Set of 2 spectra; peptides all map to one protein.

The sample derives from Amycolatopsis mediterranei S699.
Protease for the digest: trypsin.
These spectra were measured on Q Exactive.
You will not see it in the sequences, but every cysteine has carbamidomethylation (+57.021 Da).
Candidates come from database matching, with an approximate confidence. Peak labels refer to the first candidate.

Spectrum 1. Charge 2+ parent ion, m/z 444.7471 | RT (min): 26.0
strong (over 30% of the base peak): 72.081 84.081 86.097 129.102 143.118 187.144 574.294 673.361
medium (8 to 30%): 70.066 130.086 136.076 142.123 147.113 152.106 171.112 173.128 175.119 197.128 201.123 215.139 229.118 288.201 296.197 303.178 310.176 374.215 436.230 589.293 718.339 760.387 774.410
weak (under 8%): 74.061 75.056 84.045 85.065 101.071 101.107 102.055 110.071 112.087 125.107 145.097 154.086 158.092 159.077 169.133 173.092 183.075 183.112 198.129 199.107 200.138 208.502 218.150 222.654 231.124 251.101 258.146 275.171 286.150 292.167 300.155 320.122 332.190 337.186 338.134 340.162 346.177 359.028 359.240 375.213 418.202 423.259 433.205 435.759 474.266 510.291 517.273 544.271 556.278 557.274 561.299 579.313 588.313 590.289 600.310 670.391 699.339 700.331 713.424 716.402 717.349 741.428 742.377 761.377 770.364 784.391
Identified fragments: 147.113 y(1) +K, 310.176 y(2) +Y, 423.259 y(3) +L, 510.291 y(4) +S, 673.361 y(5) +Y, 337.186 y(5)(2+), 760.387 y(6) +S, 579.313 b(5), 742.377 b(6) +Y, 129.102 y(1)-H2O, 130.086 y(1)-NH3, 292.167 y(2)-H2O, 199.107 b(2)-NH3, 561.299 b(5)-H2O, 101.107 a(1), 436.230 precursor-NH3(2+), 320.122 internal SYS-H2O, 338.134 internal SYS, 84.081 imm. K-NH3, 86.097 imm. L/I, 136.076 imm. Y
Candidates:
#1 KSYSLYK: 0.99

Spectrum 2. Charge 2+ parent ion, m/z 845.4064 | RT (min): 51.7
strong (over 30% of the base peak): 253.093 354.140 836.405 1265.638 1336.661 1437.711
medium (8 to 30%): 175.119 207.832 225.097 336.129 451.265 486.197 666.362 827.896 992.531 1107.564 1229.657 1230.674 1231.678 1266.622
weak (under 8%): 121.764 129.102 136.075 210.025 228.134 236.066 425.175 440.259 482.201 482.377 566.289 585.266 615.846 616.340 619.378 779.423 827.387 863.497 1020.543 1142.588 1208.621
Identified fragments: 175.119 y(1) +R, 451.265 y(3) +IY, 566.289 y(4) +D, 863.497 y(7) +ALL, 992.531 y(8) +E, 1107.564 y(9) +D, 1208.621 y(10) +T, 1265.638 y(11) +G, 1336.661 y(12) +A, 1437.711 y(13) +T, 253.093 b(2) +DH, 354.140 b(3) +T, 425.175 b(4) +A, 482.201 b(5) +G, 336.129 b(3)-H2O, 225.097 a(2), 836.405 precursor-H2O(2+), 136.075 imm. Y
Candidates:
#1 DHTAGTDEALLDIYR: 0.99

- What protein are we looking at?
  DNA-directed RNA polymerase subunit beta (rpoB, Q9L637).

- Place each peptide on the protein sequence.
  DHTAGTDEALLDIYR (258-272), KSYSLYK (659-665).

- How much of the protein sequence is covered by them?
  The protein has 1167 residues and they cover 22 of them (2%).